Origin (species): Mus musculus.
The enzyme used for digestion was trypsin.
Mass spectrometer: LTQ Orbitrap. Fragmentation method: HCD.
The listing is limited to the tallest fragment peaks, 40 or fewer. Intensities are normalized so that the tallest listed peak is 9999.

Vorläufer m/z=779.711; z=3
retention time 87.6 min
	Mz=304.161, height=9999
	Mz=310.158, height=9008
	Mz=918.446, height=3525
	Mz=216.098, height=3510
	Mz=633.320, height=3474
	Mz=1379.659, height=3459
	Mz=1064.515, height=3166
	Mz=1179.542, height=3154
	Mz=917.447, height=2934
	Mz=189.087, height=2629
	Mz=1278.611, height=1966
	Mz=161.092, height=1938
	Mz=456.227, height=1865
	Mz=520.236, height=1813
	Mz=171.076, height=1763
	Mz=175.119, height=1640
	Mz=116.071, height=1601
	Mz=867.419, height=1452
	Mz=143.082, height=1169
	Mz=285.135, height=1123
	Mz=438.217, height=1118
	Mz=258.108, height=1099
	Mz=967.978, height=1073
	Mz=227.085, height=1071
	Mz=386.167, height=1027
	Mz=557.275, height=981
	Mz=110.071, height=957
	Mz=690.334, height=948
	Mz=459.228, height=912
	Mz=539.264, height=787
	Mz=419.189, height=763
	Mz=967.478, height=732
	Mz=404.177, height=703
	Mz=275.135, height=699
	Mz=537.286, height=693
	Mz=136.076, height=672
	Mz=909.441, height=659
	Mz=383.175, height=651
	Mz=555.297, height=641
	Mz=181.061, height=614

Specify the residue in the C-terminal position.
The residue is arginine (R).

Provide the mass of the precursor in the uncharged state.
With 1.00728 as the proton mass, (m/z − 1.00728) × 3 = 2336.111 Da.

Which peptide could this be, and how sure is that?
STSQVTK(bio)TVDFHFLTDER
Probability correct: 0.90

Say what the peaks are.
110.071 imm H; 161.092 a2+; 171.076 b2-H2O+; 175.119 y1+; 189.087 b2+; 216.098 int. SQ; 258.108 b3-H2O+; 285.135 int. FH; 304.161 y2+; 386.167 b4-H2O+; 404.177 b4+; 419.189 y3+; 438.217 int. TK(bio)-H2O; 456.227 int. TK(bio); 459.228 y7++; 520.236 y4+; 537.286 int. VTK(bio)-H2O; 539.264 int. TK(bio)T-H2O; 555.297 int. VTK(bio); 557.275 int. TK(bio)T; 633.320 y5+; 690.334 y11++; 867.419 y12++; 909.441 b14++; 917.447 y7+; 967.478 y14++; 967.978 y14++ M+1; 1064.515 y8+; 1179.542 y9+; 1278.611 y10+; 1379.659 y11+